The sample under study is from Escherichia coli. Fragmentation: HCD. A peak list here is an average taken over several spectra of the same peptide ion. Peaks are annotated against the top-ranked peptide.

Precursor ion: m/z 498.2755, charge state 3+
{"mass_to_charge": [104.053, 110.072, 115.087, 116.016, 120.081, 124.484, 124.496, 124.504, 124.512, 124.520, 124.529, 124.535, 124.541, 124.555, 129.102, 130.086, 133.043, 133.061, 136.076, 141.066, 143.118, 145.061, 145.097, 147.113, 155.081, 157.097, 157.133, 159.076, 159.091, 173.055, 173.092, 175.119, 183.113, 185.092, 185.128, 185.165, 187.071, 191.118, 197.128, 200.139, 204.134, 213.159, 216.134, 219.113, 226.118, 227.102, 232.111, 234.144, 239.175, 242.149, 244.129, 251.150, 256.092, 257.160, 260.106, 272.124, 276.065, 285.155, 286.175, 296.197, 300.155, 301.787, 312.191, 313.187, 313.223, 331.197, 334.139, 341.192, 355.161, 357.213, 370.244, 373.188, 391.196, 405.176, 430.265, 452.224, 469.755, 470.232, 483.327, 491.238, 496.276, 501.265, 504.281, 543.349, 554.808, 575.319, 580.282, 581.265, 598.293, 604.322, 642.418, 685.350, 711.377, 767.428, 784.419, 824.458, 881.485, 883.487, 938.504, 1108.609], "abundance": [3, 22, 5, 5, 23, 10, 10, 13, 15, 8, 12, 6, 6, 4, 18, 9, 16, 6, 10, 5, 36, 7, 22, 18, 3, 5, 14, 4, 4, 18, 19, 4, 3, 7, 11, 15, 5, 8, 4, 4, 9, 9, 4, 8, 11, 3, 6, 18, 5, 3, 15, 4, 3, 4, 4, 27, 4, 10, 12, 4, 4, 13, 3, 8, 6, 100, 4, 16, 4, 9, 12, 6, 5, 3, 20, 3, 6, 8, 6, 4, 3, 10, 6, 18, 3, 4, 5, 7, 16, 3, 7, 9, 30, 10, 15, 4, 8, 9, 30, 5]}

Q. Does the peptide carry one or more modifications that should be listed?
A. No, none to report.

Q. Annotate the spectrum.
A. 938.504 [y9] | 711.377 [y6] | 272.124 [b3] | 110.072 [Imm-H] | 129.102 [y1-18] | 173.055 [b2] | 147.113 [y1] | 341.192 [y3] | 598.293 [y5] | 244.129 [a3] | 285.155 [int. GLGG] | 204.134 [y2] | 130.086 [y1-17] | 470.232 [y4] | 881.485 [y8] | 581.265 [y5-17] | 145.061 [a2] | 469.755 [y9^2+] | 580.282 [y5-18] | 1108.609 [y11] | 824.458 [y7] | 554.808 [y11^2+] | 452.224 [y4-18]

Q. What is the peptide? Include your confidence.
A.
  DGVLGLGGIIQEHGK | 99%

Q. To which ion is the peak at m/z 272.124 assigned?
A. The ion b3 accounts for m/z 272.124: the first 3 residues (DGV), charge 1+.

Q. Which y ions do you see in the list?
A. y1, y2, y3, y4, y5, y6, y7, y8, y9 and y11.

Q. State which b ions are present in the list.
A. b2 and b3.